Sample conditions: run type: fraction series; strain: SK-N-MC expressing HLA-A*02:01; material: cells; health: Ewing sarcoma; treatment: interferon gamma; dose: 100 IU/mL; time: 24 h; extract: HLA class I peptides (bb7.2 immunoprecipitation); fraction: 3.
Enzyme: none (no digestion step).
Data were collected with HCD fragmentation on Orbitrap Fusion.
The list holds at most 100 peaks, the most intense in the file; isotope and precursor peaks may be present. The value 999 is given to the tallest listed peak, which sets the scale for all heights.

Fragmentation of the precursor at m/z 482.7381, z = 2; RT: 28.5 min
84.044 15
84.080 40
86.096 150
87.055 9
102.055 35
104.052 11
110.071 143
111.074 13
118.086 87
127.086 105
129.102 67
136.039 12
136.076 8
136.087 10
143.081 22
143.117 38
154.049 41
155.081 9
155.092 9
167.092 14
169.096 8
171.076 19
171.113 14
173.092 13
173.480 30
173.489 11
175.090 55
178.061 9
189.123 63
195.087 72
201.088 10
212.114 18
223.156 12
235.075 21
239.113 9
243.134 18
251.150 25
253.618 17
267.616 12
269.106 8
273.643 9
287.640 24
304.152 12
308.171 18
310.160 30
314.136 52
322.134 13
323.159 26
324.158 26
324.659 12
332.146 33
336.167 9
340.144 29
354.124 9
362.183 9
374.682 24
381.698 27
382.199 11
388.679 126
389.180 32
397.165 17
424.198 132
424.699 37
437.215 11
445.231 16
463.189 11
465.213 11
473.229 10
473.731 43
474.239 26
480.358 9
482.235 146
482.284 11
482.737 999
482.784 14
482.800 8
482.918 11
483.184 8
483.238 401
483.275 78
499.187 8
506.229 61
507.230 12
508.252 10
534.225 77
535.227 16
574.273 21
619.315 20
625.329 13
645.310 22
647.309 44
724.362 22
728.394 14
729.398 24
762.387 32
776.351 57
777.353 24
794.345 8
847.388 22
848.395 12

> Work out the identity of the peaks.
parent²⁺ 482.737; imm L/I 86.096; imm H 110.071; b(8)²⁺ 424.198; b(7)²⁺ 388.679; y(1) 118.086; b(5) 534.225; HG internal 195.087; y(2) 189.123; a(5) 506.229; b(7) 776.351; a(2) 175.090; b(6) 647.309; parent-H2O²⁺ 473.731; b(8)²⁺ M+1 424.699; imm E 102.055; HGH internal 332.146; b(7)²⁺ M+1 389.180; y(7) 762.387; b(3) 340.144; y(7)²⁺ 381.698; b(6)²⁺ 324.158; HL internal 251.150; b(7) M+1 777.353; b(8) 847.388; a(6) 619.315; LE internal 243.134; GHL internal 308.171; b(4) 397.165; HGHL internal 445.231; b(5) M+1 535.227; imm E-H2O 84.044; y(2)-H2O 171.113; HG-CO internal 167.092; b(3)-H2O 322.134; y(6) 625.329; EA-CO internal 173.092; imm H M+1 111.074; b(8) M+1 848.395; HL-CO internal 223.156; b(6)²⁺ M+1 324.659; a(5) M+1 507.230; b(5)²⁺ 267.616; imm M 104.052; y(7)²⁺ M+1 382.199; GHLE internal 437.215; MHGH internal 463.189; EA internal 201.088; MH internal 269.106

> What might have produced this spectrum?
AMHGHLEAV - almost certain

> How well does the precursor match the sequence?
Computed m/z 482.7371, giving +2.1 ppm error.